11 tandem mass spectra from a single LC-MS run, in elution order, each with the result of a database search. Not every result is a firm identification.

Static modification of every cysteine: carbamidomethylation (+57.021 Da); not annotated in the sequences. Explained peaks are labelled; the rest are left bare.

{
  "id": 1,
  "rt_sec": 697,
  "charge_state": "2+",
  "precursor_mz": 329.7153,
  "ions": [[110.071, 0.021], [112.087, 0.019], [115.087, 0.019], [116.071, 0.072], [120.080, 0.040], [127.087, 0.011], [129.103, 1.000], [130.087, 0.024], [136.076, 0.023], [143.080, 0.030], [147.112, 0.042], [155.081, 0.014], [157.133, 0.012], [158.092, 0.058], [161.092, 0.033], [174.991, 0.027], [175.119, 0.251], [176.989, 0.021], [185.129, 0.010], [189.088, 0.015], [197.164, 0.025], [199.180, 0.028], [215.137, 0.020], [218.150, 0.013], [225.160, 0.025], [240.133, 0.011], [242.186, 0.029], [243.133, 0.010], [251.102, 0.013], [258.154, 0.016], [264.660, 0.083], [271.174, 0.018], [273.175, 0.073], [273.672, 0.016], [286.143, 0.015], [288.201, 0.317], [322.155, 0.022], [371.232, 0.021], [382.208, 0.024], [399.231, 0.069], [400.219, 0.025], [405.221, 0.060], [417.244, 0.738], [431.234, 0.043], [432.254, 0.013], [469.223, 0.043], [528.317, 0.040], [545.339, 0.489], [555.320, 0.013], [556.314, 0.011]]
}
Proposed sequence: unidentified

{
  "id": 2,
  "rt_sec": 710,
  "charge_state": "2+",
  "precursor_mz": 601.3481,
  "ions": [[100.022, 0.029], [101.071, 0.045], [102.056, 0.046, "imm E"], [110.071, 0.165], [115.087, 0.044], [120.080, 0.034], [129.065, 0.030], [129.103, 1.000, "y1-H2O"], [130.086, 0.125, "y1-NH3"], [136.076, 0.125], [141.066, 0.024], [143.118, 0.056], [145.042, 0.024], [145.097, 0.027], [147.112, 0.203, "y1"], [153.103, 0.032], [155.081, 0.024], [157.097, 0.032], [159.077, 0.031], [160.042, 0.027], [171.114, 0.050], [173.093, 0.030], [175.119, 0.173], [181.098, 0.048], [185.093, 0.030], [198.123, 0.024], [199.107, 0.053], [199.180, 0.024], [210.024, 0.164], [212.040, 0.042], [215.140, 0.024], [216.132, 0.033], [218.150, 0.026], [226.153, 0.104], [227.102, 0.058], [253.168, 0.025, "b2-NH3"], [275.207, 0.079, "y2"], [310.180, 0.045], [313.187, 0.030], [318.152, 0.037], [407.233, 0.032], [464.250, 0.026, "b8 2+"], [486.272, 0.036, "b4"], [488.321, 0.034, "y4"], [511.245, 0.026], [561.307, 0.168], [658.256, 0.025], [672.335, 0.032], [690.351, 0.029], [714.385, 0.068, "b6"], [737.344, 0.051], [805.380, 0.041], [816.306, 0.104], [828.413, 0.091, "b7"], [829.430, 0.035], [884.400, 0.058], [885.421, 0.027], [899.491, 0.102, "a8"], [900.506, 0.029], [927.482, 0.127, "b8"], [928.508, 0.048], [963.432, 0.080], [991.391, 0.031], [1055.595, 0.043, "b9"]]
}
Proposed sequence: LRSEIDNVKK (moderate)

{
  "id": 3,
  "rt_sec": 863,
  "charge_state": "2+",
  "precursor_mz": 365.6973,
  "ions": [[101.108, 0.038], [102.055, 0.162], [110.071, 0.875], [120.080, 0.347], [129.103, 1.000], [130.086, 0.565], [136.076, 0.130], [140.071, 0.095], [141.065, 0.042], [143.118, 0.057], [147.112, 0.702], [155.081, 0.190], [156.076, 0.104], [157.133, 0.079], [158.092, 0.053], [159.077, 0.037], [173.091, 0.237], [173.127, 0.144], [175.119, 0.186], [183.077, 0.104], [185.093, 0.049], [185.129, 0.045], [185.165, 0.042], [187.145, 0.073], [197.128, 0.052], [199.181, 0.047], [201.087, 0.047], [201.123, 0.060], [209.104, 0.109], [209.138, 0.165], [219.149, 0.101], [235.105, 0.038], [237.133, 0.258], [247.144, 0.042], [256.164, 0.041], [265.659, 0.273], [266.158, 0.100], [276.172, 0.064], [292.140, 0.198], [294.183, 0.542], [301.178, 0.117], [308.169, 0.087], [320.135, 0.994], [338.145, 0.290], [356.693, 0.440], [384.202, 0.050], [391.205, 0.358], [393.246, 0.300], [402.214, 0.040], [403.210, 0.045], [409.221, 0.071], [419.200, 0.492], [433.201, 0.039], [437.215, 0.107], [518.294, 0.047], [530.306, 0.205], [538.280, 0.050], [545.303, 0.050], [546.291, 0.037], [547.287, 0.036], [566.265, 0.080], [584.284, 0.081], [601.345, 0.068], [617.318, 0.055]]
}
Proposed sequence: unassigned

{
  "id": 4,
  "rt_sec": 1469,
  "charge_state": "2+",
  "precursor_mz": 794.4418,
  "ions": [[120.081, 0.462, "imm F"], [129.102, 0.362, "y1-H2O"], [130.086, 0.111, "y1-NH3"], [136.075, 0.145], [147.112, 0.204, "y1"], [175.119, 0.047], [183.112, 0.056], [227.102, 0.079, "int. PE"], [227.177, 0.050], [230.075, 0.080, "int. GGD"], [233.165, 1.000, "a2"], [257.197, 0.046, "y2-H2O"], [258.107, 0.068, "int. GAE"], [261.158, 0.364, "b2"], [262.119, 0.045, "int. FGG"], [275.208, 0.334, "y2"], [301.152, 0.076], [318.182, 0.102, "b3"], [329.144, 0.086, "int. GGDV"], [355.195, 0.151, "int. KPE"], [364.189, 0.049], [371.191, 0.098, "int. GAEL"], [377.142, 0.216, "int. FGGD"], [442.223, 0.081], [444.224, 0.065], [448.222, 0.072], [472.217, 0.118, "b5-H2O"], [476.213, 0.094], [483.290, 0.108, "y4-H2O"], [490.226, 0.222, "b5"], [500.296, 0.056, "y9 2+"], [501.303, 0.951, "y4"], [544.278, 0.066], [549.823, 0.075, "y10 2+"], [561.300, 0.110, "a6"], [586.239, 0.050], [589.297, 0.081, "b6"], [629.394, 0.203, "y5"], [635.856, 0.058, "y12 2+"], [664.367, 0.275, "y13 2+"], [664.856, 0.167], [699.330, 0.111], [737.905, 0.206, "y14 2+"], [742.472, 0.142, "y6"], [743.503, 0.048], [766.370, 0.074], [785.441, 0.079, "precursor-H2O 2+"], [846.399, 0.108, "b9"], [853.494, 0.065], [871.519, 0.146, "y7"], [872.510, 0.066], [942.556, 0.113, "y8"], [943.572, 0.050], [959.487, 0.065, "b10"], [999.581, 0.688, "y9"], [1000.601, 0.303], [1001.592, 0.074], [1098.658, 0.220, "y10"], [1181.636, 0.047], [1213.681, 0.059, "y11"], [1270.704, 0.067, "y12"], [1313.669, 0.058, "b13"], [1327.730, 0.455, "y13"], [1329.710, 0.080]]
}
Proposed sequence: LFGGDVGAELKPEKK (very high)
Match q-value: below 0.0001

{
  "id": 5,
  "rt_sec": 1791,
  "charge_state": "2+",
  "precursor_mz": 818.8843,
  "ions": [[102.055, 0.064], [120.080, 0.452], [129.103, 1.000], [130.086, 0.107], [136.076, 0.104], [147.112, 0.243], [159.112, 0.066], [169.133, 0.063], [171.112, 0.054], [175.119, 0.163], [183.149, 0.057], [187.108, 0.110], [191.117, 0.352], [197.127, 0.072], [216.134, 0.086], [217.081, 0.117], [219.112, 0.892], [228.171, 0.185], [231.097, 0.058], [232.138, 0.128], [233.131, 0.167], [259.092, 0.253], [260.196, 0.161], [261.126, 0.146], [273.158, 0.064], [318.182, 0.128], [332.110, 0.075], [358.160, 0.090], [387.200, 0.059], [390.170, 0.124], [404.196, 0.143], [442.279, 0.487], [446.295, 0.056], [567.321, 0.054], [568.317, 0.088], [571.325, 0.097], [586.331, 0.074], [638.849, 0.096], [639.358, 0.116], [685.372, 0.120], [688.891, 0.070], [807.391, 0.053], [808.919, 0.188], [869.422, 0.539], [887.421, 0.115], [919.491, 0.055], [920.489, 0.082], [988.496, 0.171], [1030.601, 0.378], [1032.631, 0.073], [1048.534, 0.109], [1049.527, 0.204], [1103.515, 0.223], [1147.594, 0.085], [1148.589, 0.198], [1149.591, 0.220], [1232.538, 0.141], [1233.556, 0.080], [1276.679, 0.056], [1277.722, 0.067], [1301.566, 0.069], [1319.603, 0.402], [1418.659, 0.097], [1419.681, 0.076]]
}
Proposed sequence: unidentified

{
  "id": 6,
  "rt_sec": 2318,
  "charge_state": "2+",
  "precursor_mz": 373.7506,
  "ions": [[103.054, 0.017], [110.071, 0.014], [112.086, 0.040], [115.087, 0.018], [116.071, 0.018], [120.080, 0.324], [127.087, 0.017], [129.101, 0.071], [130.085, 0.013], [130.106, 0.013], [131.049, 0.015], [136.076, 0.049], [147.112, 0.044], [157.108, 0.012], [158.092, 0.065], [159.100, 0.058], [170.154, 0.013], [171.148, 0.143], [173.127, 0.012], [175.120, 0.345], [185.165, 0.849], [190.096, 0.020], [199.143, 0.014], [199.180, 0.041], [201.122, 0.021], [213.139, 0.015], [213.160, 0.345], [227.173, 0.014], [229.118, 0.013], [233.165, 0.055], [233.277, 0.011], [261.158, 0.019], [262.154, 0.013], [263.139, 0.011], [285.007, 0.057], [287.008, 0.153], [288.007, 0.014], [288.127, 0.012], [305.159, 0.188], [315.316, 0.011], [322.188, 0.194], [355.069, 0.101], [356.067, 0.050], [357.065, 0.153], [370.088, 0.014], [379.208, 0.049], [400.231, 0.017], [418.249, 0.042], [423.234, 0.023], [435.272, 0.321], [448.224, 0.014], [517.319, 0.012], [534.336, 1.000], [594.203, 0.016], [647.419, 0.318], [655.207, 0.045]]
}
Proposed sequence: unknown

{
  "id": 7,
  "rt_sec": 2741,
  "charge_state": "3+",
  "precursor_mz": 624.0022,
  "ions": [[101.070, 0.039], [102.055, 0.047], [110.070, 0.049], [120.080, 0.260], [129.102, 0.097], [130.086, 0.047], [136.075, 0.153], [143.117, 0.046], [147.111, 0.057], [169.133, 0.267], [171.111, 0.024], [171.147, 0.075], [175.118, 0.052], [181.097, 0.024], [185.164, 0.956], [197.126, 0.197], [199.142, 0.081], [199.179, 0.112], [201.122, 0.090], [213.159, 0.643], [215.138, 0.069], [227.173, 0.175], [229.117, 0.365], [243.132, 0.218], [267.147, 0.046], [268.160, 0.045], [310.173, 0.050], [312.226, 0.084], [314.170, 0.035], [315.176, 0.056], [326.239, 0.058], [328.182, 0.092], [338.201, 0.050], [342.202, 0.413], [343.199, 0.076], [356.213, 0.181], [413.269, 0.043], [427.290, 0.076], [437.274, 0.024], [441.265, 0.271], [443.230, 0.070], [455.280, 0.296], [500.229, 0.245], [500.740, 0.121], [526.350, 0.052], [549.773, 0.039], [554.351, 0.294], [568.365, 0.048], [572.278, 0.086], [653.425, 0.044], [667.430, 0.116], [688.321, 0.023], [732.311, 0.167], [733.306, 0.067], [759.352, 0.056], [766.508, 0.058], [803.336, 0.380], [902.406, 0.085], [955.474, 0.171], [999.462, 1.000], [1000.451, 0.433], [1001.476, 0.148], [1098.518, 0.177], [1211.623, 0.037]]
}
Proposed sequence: no peptide assigned

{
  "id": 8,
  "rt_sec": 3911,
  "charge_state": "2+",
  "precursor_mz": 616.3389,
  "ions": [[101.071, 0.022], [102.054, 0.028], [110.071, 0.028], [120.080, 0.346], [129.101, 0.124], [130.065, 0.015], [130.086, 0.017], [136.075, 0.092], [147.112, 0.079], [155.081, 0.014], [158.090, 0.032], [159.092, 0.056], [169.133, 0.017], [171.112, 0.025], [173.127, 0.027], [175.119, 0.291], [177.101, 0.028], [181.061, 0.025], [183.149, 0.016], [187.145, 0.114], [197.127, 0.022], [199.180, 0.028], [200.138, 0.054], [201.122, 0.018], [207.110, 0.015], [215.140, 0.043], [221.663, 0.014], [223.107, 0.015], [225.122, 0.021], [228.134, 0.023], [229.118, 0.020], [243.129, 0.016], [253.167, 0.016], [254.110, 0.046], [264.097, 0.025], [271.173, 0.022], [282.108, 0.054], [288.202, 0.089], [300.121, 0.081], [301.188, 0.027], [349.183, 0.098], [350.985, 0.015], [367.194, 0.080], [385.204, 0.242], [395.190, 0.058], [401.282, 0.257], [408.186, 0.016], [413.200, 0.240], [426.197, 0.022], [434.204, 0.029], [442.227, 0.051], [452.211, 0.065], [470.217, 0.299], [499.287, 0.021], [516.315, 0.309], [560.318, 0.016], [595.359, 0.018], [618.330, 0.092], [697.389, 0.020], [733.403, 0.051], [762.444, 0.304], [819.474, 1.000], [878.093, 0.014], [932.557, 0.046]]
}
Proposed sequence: unknown

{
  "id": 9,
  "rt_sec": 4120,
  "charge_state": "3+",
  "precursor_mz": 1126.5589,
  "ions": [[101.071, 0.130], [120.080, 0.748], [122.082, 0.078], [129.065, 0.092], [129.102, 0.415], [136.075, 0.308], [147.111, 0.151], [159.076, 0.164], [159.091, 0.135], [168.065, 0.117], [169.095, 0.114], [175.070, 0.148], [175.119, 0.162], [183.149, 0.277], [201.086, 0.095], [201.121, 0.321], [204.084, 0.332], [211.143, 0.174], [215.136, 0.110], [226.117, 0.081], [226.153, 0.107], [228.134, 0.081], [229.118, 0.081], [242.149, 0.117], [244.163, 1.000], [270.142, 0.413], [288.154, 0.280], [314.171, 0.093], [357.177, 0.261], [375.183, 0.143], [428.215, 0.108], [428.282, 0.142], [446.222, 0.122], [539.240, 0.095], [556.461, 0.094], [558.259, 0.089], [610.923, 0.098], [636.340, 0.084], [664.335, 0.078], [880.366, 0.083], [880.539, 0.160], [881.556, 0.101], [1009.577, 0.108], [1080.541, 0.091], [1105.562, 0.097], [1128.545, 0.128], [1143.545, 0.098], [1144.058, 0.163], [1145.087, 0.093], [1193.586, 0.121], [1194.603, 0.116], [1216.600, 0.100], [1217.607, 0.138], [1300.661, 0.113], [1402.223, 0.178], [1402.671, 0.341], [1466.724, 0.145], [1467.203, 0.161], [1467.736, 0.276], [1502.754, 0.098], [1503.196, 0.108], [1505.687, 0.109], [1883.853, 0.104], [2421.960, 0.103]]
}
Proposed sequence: no reliable match

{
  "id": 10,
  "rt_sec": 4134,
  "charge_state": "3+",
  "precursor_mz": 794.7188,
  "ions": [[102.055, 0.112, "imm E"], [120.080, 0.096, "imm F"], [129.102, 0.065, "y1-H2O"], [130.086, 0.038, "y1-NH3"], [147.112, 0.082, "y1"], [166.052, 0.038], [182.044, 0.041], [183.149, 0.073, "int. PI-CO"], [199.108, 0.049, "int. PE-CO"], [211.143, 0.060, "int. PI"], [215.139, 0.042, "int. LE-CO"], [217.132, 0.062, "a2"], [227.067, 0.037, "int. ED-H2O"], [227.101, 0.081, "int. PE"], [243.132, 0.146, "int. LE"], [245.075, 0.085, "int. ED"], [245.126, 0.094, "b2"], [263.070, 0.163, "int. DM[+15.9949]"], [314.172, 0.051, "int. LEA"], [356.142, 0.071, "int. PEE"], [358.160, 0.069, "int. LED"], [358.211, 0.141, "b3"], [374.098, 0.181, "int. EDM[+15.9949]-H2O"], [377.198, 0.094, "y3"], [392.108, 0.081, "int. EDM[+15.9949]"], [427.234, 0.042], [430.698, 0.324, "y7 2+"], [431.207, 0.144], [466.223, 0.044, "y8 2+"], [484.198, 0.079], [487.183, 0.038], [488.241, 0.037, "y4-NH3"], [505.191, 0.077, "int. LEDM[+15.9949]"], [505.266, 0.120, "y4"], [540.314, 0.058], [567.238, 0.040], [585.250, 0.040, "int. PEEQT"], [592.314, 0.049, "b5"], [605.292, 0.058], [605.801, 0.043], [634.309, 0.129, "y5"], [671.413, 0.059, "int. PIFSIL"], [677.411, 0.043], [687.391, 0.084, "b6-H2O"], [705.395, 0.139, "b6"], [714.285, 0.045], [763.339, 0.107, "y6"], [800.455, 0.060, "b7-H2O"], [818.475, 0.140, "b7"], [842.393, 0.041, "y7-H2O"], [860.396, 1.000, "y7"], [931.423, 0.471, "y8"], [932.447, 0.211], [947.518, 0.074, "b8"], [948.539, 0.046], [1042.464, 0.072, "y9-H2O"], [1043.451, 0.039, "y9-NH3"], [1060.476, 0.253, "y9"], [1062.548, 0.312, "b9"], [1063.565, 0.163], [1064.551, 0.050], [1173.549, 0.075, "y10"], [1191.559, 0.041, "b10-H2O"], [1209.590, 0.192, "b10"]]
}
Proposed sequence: FPIFSILEDM[+15.9949]LEAPEEQTEK (very high)
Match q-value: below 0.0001

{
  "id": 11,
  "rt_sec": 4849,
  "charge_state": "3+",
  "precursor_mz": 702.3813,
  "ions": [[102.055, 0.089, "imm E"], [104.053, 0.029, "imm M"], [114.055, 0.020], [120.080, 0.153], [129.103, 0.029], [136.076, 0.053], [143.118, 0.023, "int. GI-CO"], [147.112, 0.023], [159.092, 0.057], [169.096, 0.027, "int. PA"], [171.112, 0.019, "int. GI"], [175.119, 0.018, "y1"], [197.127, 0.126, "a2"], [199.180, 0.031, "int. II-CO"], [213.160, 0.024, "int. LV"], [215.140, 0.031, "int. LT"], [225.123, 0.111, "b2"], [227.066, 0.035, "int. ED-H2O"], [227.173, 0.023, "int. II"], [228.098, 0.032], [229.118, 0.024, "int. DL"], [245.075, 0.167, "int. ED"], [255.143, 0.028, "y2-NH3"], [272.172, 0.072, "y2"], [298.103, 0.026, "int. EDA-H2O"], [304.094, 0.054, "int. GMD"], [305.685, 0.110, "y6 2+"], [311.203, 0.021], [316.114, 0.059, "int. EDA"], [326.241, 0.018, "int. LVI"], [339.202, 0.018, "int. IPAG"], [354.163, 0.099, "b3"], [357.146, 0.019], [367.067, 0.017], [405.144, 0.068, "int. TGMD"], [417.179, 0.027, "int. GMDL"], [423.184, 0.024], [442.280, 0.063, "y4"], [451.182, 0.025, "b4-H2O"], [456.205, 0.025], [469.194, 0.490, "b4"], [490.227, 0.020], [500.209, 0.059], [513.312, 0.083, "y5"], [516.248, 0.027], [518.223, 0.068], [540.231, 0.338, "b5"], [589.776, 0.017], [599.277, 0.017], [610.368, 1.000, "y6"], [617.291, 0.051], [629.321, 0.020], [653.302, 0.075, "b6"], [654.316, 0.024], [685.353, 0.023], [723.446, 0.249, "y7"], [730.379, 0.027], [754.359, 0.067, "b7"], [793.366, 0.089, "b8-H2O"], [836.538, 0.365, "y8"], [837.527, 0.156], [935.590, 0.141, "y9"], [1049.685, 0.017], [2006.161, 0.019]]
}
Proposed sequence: [-17.0265]-QLEDALTGMDLVIIPAGIPR (very high)
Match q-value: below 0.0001

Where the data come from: Material from Arabidopsis thaliana was analysed. Recorded for this sample: strain: Col-0; material: seedling nuclei; time: 15-day-old seedlings; medium: MS medium with 1% sucrose; extract: nuclear protein extract. Cleavage enzyme: trypsin. Run on Q Exactive Plus.